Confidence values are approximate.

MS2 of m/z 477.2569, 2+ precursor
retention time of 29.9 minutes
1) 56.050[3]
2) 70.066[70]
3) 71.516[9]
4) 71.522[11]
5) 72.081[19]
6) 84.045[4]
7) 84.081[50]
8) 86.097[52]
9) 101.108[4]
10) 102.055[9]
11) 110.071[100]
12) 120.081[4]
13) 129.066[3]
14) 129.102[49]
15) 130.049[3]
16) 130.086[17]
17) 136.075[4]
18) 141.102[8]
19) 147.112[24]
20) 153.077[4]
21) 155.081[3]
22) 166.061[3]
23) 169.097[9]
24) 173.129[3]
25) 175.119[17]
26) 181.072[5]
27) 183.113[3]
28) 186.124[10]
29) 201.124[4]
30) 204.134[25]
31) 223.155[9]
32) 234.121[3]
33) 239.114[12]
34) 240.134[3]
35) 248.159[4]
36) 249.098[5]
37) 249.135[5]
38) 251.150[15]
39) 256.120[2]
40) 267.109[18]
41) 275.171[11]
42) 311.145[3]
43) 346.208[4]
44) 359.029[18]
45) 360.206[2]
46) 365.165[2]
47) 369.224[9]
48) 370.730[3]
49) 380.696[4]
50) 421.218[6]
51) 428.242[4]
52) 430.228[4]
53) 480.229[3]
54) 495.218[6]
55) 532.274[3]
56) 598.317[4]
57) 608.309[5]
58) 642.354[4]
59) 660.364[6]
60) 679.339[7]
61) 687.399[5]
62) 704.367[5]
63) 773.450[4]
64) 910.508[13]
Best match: HEEVLAAGK
How sure: very strong
Next best: none
Modified residues: none | Formula: C41H68N12O14 | Calculated mass: 952.4978 Da | Intensity explained: 59% | Bonds covered: 6 of 8 | Source protein: Purine nucleoside phosphorylase (PNP, P00491) | Residues: 257-265 | Observed mass: 952.499 Da | Peptide ends: one end was not made by the enzyme | Order not fixed by the main ion series: H1-E2, E3-V4
Peak labels:
- 147.11: y1 +K
- 204.13: y2 +G
- 275.17: y3 +A
- 346.21: y4 +A
- 687.40: y7 +EVL
- 267.11: b2 +HE
- 495.22: b4 +EV
- 679.34: b6 +LA
- 129.10: y1-H2O
- 130.09: y1-NH3
- 186.12: y2-H2O
- 249.10: b2-H2O
- 239.11: a2
- 129.07: int(AG)
- 72.08: imm(V)
- 84.05: imm(E-H2O)
- 84.08: imm(K-NH3)
- 86.10: imm(L/I)
- 101.11: imm(K)
- 102.06: imm(E)
- 110.07: imm(H)

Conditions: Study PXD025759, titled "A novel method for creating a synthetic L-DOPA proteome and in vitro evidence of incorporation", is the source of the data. This sample is of Homo sapiens origin. Sample details: strain: SH-SY5Y; material: cell lysate tryptic digest (pooled, untreated cells); treatment: tyrosinase conversion; dose: tyrosinase:peptide 1:1. Protease: trypsin. MS instrument: Q Exactive.